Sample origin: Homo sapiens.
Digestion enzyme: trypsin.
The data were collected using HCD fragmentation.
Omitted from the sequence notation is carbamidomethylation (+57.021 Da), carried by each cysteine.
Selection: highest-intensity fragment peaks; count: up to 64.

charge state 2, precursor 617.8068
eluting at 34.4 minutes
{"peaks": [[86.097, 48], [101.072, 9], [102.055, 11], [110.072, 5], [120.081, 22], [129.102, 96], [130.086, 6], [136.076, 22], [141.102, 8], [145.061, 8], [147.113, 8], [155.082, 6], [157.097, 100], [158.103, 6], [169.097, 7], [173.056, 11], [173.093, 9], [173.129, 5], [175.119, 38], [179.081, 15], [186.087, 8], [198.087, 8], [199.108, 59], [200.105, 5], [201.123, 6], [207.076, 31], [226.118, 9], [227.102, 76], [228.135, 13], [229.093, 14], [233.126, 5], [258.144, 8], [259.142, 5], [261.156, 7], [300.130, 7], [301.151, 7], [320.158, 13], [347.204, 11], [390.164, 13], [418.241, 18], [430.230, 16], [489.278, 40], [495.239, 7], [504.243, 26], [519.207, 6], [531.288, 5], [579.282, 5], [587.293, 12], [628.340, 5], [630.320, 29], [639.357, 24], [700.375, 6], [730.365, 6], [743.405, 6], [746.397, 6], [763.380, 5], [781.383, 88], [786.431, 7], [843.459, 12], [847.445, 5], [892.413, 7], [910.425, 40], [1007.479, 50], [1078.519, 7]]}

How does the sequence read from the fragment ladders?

Since the precursor at m/z 617.8068 has charge 2+, its neutral mass is 1233.599 Da.

y series, C-terminal residue first, counted from water plus a proton (19.018):
y1 175.119: +156.101 = R
y3 347.204: +172.085 = a gap that may be A + T (this step gives no order)
y4 418.241: +71.037 = A
y5 489.278: +71.037 = A
y7 781.383: +292.105 = a gap that may be E + Y (this step gives no order)
y8 910.425: +129.042 = E
y9 1007.479: +97.054 = P
y10 1078.519: +71.040 = A
Beyond the last y ion, up to the whole peptide (MH+): 156.09 = a gap that may be R, or G + V (this step gives no order)

From the N-terminus, the b series, with one proton (1.007) as its origin:
b? 157.097: +156.090 = a gap that may be R, or G + V (this step gives no order)
b? 228.135: +71.038 = A

Partial sequence: <gap 156.090>APE<gap 292.105>AA<gap 172.085>R.

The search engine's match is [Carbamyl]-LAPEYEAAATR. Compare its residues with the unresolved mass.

The gap of 156.090 is [Carbamyl]-L, calculated 156.090.
The gap of 292.105 is YE, calculated 292.106.
The gap of 172.085 is AT, calculated 172.085.
Peptide mass: 1233.599 Da (calculated).

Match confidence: high, 99%
Fragment annotation:
  86.097 immonium L/I
  102.055 immonium E
  129.102 a1
  136.076 immonium Y
  141.102 internal AP-CO
  155.082 internal AT-H2O
  157.097 b1
  169.097 internal AP
  173.093 internal AT
  175.119 y1
  199.108 internal PE-CO
  227.102 internal PE
  228.135 b2
  259.142 y2-NH3
  301.151 y6-NH3²⁺
  347.204 y3
  390.164 internal PEY
  418.241 y4
  489.278 y5
  495.239 y9-H2O²⁺
  504.243 y9²⁺
  519.207 internal PEYE
  763.380 y7-H2O
  781.383 y7
  892.413 y8-H2O
  910.425 y8
  1007.479 y9
  1078.519 y10